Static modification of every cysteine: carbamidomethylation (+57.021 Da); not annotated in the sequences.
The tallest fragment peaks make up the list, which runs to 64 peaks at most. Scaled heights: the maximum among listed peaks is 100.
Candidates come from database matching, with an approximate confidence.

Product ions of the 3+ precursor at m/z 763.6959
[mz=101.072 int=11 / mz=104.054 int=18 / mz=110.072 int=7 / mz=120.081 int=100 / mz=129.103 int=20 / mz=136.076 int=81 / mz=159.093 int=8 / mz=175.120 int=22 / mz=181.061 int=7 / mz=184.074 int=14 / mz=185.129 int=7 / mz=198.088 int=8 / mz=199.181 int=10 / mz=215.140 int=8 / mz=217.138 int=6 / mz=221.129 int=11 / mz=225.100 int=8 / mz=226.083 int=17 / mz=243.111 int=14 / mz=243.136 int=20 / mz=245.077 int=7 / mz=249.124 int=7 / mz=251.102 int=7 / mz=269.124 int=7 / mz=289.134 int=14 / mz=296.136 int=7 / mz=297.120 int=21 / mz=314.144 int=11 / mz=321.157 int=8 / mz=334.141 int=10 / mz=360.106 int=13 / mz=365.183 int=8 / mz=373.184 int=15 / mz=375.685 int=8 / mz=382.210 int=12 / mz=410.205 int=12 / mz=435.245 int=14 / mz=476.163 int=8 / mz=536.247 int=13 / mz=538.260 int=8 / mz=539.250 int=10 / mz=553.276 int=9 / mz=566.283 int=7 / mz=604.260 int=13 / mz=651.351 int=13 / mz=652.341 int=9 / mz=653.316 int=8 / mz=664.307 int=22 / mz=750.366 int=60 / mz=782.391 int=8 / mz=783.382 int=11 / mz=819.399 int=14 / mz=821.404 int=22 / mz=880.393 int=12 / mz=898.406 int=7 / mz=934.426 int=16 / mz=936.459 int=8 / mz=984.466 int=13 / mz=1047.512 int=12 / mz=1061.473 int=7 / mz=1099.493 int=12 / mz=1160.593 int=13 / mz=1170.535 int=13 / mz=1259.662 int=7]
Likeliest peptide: QNALELMATFADYAPSMCKK
Assignment confidence: 0.99
Elemental formula: C99H157N25O31S3 | Monoisotopic mass: 2288.0639 Da | Mass error: +0.8 ppm | Matched intensity: 68% | Cleavages seen: 10 of 19 | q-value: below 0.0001 | Protein: Importin subunit beta-3 (NCU02357, Q7S4W9) | Residues: 286-305 | Measured neutral mass: 2288.066 Da | Order not fixed by the main ion series: Q1-N2, L4-F10, C18-K20
Matched peaks:
mz,ion
435.25,y3+
566.28,y4+
653.32,y5+
750.37,y6+
375.69,y6++
821.40,y7+
984.47,y8+
1099.49,y9+
1170.54,y10+
243.11,b2+
314.14,b3+
129.10,y1-H2O+
225.10,b2-H2O+
226.08,b2-NH3+
296.14,b3-H2O+
297.12,b3-NH3+
410.21,b4-NH3+
538.26,b5-H2O+
539.25,b5-NH3+
651.35,b6-H2O+
652.34,b6-NH3+
782.39,b7-H2O+
783.38,b7-NH3+
101.07,a1+
185.13,int(AL)
215.14,int(LE-CO)
221.13,int(TF-CO)
243.14,int(LE)
249.12,int(TF)
289.13,int(CK)
334.14,int(FAD)
476.16,int(PSMC)
604.26,int(PSMCK)
104.05,imm(M)
120.08,imm(F)
136.08,imm(Y)

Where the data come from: Organism of origin: Neurospora crassa. Sample details: strain: FGSC 2489; genotype: wild type; medium: Vogel's salts, pre-grown on 2% sucrose; treatment: cellobiose; dose: 0.5%; time: 2 minute. Proteins were cut into peptides with trypsin. Measured on Q Exactive.